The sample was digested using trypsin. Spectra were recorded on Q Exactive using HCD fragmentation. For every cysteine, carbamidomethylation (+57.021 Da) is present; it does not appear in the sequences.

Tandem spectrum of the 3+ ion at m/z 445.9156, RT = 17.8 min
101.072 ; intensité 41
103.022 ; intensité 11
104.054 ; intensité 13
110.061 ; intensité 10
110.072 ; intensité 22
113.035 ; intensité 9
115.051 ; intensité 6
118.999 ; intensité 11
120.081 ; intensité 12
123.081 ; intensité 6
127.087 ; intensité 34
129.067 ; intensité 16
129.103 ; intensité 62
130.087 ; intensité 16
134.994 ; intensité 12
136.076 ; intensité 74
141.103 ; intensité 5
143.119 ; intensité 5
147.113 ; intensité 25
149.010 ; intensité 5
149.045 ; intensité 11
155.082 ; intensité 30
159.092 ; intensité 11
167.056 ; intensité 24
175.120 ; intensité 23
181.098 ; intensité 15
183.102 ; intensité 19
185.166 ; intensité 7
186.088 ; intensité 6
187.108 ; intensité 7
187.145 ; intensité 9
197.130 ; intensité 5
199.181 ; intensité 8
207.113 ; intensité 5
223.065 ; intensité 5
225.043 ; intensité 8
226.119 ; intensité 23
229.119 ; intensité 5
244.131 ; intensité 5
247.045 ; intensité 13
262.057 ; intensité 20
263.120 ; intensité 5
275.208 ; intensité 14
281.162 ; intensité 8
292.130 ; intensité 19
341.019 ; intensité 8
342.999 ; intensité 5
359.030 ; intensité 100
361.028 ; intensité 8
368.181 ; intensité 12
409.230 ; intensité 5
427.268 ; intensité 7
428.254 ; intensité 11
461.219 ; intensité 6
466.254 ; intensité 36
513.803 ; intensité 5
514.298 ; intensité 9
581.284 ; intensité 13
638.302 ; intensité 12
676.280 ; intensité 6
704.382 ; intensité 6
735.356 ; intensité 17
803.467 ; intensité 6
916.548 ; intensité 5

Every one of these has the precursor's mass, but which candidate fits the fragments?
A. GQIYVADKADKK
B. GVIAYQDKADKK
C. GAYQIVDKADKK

C fits best. Looking at matched b and y ions, we get 4 for A, 3 for B and 6 for C.

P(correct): 99%
Ions assigned: 147.113: y1, 275.208: y2, 803.467: y7, 916.548: y8, 129.067: b2, 292.130: b3, 129.103: y1-H2O, 130.087: y1-NH3, 187.108: y3-NH3 2+, 513.803: y9-H2O 2+, 514.298: y9-NH3 2+, 101.072: a2, 136.076: imm. Y